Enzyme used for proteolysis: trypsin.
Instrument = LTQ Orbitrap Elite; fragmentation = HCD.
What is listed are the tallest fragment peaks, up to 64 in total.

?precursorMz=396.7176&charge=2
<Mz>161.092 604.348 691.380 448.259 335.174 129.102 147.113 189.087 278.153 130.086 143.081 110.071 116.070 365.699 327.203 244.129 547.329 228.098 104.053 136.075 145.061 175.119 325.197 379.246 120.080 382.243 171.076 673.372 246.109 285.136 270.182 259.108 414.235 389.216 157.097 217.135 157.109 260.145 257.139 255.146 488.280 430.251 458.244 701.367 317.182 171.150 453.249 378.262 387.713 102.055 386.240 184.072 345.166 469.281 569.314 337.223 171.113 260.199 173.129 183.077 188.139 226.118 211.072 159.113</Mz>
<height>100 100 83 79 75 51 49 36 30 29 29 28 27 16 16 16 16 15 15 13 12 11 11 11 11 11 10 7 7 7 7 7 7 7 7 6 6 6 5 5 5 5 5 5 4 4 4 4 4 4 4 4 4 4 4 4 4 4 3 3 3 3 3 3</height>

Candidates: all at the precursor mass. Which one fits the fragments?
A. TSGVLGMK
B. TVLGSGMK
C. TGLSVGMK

The answer is TSGVLGMK, option A.

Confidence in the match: 0.99
Assignments: y1 147.113 | y2 278.153 | y3 335.174 | y4 448.259 | y5 547.329 | y6 604.348 | y7 691.380 | b2 189.087 | b3 246.109 | y1-H2O 129.102 | y1-NH3 130.086 | y2-H2O 260.145 | y4-H2O 430.251 | y7-H2O 673.372 | b2-H2O 171.076 | b3-H2O 228.098 | a2 161.092 | prec-H2O(2+) 387.713 | int(SG) 145.061 | int(GV) 157.097 | int(LG) 171.113 | int(SGV-H2O) 226.118 | int(SGV) 244.129 | int(GVL) 270.182 | int(GVLG) 327.203 | imm. M 104.053